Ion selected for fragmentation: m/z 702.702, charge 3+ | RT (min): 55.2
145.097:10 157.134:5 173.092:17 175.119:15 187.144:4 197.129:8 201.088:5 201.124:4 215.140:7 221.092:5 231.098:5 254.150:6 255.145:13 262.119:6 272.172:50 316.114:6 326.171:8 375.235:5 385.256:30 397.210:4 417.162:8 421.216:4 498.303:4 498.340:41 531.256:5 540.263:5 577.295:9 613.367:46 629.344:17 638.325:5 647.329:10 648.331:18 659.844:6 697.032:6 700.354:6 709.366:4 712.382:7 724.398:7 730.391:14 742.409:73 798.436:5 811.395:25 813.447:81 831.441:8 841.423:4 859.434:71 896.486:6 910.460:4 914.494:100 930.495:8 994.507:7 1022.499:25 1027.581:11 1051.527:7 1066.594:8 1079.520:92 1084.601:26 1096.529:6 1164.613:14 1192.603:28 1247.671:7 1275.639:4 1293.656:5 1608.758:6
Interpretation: IRDLMTEYGLTAEDILPR
Chance of being right: 0.99
Modifications: none | Formula: C92H152N24O30S | Share of listed intensity explained: 88% | Bonds covered: 14 of 17 | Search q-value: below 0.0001 | Protein: H-NS histone family protein (H16_B2256, Q0JYY6) | Order taken from the database: I1-L4
Peak annotations: 145.097 is internal-TA-CO, 173.092 is internal-TA, 175.119 is y1, 187.144 is internal-LT-CO, 197.129 is internal-LT-H2O, 201.088 is internal-AE, 215.140 is internal-LT, 221.092 is internal-YG, 231.098 is internal-TE, 255.145 is y2-NH3, 272.172 is y2, 316.114 is internal-AED, 385.256 is y3, 417.162 is internal-TAED, 421.216 is b7-H2O++, 498.303 is b4, 498.340 is y4, 531.256 is b9-H2O++, 540.263 is b9++, 613.367 is y5, 629.344 is b5, 638.325 is b11-H2O++, 647.329 is b11++, 697.032 is p-NH3+++, 712.382 is b6-H2O, 724.398 is y6-H2O, 730.391 is b6, 742.409 is y6, 813.447 is y7, 831.441 is a7, 841.423 is b7-H2O, 859.434 is b7, 896.486 is y8-H2O, 914.494 is y8, 994.507 is a8, 1022.499 is b8, 1027.581 is y9, 1051.527 is a9, 1066.594 is y10-H2O, 1079.520 is b9, 1084.601 is y10, 1164.613 is a10, 1192.603 is b10, 1247.671 is y11, 1275.639 is b11-H2O, 1293.656 is b11, 1608.758 is b14

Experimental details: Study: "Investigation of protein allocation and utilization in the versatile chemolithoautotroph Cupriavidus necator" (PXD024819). Sample organism: Cupriavidus necator H16. Sample conditions: strain: H16 (DSM 428); genome: GCA_000009285.2; material: whole cells; setting: chemostat steady state; medium: minimal medium, ammonium limitation (fructose carbon source); dilution rate: 0.25 per hour. Proteins were digested with trypsin. Fragment spectra were generated by HCD and measured on Q Exactive HF.